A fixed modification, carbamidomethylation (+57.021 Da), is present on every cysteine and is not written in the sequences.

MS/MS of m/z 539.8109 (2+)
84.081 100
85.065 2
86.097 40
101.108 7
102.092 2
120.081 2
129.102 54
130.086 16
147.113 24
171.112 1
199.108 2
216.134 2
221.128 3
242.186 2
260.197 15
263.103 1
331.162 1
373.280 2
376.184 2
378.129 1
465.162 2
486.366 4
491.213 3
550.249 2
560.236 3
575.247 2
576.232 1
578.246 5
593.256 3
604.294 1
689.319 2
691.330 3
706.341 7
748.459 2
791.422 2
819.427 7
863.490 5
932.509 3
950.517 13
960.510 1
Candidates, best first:
- KSDFDLILK [0.99]
PTMs: none | Matched intensity: 93% | From protein: AMP-dependent synthetase/ligase domain-containing protein (LtaPh_3006500, A0A640KM09) | Residues: 371-379
Fragment annotation:
147.11,y1
260.20,y2
373.28,y3
486.37,y4
748.46,y6
863.49,y7
950.52,y8
216.13,b2
331.16,b3
593.26,b5
706.34,b6
819.43,b7
932.51,b8
129.10,y1-H2O
130.09,y1-NH3
242.19,y2-H2O
199.11,b2-NH3
575.25,b5-H2O
576.23,b5-NH3
689.32,b6-NH3
101.11,a1
263.10,DF internal
376.18,FDL internal
378.13,DFD internal
465.16,SDFD internal
491.21,DFDL internal
84.08,imm. K-NH3
86.10,imm. L/I
120.08,imm. F

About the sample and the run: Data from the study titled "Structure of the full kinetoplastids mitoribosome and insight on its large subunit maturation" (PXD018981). The study covers Leishmania tarentolae and Trypanosoma cruzi cruzi. The proteins were cleaved with trypsin. Instrument = Q Exactive.